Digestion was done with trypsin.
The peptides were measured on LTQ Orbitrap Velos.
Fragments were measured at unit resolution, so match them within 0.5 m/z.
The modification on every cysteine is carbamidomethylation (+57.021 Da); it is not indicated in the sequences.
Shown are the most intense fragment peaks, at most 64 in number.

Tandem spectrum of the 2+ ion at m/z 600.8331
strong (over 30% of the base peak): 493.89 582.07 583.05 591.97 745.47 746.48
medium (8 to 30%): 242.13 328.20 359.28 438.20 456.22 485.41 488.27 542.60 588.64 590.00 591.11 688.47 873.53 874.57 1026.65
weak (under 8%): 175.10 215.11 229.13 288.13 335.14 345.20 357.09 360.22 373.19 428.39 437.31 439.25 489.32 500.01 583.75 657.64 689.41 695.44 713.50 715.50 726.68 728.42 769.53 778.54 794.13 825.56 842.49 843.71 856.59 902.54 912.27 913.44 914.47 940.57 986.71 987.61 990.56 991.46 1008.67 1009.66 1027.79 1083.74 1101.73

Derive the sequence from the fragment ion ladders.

With m/z 600.8331 and charge 2+, the precursor has a neutral mass of 1199.652 Da.

y ions, from the C-terminus, starting at water plus a proton (19.018):
y1 175.10: +156.08 = R
y2 288.13: +113.03 = L/I
y3 359.28: +71.15 = A
y4 488.27: +128.99 = E
y6 688.47: +200.20 = a gap that fits A + E, or L/I + S, or T + V (order open)
y7 745.47: +57.00 = G
y8 873.53: +128.06 = K/Q
y9 986.71: +113.18 = L/I
y10 1101.73: +115.02 = D
Remainder from the last y ion to MH+: 98.93 = V

b series, N-terminal end first, starting from the mass of a proton (1.007):
b2 215.11: +214.10 = a gap that fits D + V, or L/I + T (order open)
b3 328.20: +113.09 = L/I
b4 456.22: +128.02 = K/Q
b? 713.50: +257.28 = a gap that fits A + W, or C(+57.02) + P, or E + K/Q, or R + T (order open)
b? 842.49: +128.99 = E
b? 913.44: +70.95 = A
b? 1026.65: +113.21 = L/I
Subtracting water and the last b ion from MH+: 156.00 = R

These singly charged ions give only part of the sequence: VDL(K/Q)G[200.20 Da]EALR. L stands for leucine or isoleucine, which have the same mass.

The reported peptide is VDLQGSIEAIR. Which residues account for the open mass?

200.20: SI, 200.116 by calculation
Calculated mass 1199.651 Da; observed 1199.652 Da.

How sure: 0.99
Assigned peaks: 745.47 (y7); 591.97 (prec-H2O(2+)); 493.89 (y9(2+)); 746.48 (y7 M+1); 873.53 (y8); 488.27 (y4); 542.60 (y10-H2O(2+)); 456.22 (b4); 874.57 (y8 M+1); 688.47 (y6); 359.28 (y3); 1026.65 (b10); 328.20 (b3); 438.20 (b4-H2O); 713.50 (b7); 489.32 (y4 M+1); 986.71 (y9); 1008.67 (b10-H2O); 695.44 (b7-H2O); 728.42 (y7-NH3); 288.13 (y2); 437.31 (y8(2+)); 1027.79 (b10 M+1); 856.59 (y8-NH3); 689.41 (y6 M+1); 987.61 (y9 M+1); 842.49 (b8); 913.44 (b9); 1101.73 (y10); 175.10 (y1); 215.11 (b2); 360.22 (y3 M+1); 914.47 (b9 M+1)